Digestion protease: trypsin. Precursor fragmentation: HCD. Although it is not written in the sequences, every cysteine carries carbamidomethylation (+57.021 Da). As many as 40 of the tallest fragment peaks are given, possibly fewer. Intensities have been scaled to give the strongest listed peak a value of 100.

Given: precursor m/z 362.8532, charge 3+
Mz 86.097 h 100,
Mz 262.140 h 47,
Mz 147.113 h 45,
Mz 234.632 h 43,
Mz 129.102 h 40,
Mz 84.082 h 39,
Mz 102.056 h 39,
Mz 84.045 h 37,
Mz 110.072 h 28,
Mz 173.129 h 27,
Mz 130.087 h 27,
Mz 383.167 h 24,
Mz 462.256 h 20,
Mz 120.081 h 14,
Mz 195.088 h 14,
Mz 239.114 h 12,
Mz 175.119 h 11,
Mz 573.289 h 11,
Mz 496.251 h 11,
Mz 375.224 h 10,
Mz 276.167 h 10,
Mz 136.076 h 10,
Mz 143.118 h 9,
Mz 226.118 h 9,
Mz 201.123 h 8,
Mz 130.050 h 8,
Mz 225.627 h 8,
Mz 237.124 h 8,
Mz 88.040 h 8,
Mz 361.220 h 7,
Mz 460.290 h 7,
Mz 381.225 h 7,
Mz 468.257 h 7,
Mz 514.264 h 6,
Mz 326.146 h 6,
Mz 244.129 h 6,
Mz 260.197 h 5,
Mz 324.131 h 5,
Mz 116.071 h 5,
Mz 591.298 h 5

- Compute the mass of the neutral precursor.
  From (m/z − 1.00728) × 3 we get 1085.538 Da.

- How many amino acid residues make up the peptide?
  Its length is 10 residues.

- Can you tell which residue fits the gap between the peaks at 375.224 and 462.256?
  Gap: 87.032 | Match: serine (S) | Residue mass: 87.032

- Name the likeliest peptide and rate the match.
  {"STHGIESLDK": 0.99}

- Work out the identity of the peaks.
  84.045 is E-H2O immonium, 84.082 is K-NH3 immonium, 86.097 is L/I immonium, 88.040 is D immonium, 102.056 is E immonium, 110.072 is H immonium, 129.102 is y1-H2O, 130.087 is y1-NH3, 147.113 is y1, 173.129 is int SL-CO, 195.088 is int HG, 201.123 is int SL, 239.114 is int TH, 244.129 is y2-H2O, 262.140 is y2, 326.146 is b3, 375.224 is y3, 383.167 is b4, 462.256 is y4, 468.257 is a5, 496.251 is b5, 573.289 is y5-H2O, 591.298 is y5

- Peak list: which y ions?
  y1, y2, y3, y4 and y5.

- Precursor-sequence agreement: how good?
  Theoretical m/z 362.8524; mass error +2.3 ppm.

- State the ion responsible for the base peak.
  m/z 86.097 is assigned as L/I immonium, that is, the immonium ion of leucine or isoleucine.

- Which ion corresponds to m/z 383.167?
  At m/z 383.167: b4, corresponding to the first 4 residues (STHG), charge 1+.